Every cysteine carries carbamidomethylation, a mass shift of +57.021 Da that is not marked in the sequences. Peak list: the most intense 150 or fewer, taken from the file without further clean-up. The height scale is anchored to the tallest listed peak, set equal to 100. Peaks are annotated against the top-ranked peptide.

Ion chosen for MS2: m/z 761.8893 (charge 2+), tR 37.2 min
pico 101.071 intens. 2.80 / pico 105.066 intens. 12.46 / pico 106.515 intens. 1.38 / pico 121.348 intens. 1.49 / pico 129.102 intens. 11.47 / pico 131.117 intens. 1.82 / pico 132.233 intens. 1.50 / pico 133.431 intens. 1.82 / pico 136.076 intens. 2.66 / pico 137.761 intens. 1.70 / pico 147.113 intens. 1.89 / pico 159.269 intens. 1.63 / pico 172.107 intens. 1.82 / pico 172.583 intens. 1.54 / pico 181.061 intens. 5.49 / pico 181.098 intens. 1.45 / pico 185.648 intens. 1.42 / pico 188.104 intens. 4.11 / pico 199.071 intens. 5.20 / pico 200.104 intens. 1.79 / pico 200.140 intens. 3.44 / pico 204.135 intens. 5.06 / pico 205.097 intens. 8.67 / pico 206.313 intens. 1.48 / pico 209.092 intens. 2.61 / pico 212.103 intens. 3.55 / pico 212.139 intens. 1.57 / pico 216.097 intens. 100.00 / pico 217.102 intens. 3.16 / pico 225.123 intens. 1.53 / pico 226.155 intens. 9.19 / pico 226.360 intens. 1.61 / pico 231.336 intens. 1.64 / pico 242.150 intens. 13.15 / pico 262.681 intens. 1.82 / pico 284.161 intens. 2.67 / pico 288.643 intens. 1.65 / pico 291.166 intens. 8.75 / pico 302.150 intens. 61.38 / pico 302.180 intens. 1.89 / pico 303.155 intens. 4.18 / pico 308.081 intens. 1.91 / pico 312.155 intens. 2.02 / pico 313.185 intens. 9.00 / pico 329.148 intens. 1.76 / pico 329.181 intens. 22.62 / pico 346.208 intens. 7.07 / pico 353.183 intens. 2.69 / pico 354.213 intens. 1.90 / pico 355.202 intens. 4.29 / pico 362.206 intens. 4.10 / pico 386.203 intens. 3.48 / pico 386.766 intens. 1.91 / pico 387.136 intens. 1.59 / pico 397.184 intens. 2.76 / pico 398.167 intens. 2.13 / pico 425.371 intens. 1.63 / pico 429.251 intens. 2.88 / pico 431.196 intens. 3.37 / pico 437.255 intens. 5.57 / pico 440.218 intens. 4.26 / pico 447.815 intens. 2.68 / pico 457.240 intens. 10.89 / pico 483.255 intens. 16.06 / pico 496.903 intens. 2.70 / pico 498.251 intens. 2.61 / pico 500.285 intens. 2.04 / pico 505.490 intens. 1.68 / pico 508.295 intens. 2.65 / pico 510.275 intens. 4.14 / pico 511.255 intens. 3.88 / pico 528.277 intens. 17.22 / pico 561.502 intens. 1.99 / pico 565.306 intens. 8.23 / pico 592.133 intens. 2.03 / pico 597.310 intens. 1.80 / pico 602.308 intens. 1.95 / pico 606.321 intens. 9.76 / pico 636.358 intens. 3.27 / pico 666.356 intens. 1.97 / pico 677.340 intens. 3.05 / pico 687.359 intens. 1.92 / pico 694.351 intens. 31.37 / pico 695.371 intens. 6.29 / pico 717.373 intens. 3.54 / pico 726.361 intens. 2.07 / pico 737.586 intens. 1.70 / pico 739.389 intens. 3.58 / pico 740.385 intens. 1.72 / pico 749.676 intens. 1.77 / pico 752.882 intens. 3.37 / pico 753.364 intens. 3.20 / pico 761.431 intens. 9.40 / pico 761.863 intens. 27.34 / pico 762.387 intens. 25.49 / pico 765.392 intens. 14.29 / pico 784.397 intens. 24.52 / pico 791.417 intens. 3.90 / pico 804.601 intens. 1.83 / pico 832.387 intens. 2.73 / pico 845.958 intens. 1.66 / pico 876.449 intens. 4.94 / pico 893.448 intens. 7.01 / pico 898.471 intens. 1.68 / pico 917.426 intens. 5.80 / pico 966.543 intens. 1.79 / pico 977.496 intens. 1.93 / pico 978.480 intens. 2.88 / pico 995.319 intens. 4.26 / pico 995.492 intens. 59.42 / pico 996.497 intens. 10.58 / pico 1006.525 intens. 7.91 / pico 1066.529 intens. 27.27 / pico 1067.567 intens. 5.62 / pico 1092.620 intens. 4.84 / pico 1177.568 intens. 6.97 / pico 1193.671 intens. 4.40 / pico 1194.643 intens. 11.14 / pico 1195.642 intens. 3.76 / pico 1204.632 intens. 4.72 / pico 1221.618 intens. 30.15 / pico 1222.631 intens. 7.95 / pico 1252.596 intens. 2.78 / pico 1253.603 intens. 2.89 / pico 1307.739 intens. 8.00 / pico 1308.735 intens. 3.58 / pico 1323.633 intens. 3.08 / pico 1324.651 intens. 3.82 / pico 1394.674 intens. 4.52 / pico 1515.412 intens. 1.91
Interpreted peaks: y1 = 205.097 | y2 = 302.150 | y3 = 431.196 | y6 = 784.397 | y8 = 995.492 | y8^2 = 498.251 | y9 = 1066.529 | b2 = 216.097 | b3 = 329.181 | b4 = 457.240 | b5 = 528.277 | b11 = 1221.618 | y10-NH3 = 1177.568 | b2-NH3 = 199.071 | b3-NH3 = 312.155 | b5-NH3 = 511.255 | b11-H2O^2 = 602.308 | a2 = 188.104 | a5 = 500.285 | parent-H2O^2 = 752.882 | parent-NH3^2 = 753.364 | internal QA-CO = 172.107 | internal QA = 200.104 | internal PN = 212.103 | internal PK = 226.155 | internal QI = 242.150 | internal IQA = 313.185 | internal PKQ = 354.213 | internal KQE = 386.203 | internal PKQE = 483.255 | internal PNPKQ = 565.306 | internal PNPKQE = 694.351 | imm. Q = 101.071 | b2+i = 217.102 | y2+i = 303.155 | y8+i = 996.497 | b11+i = 1222.631
Interpretation: SQIQAPNPKQEPW (secure)
Mods: none
Calculated mass: 1521.7576 Da
Explained intensity: 58%
Bonds covered: 8 of 12
Source protein: Semenogelin-1 (SEMG1, P04279)
Protein's organism: Homo sapiens

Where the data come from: The material is from Homo sapiens. Frag. method: HCD.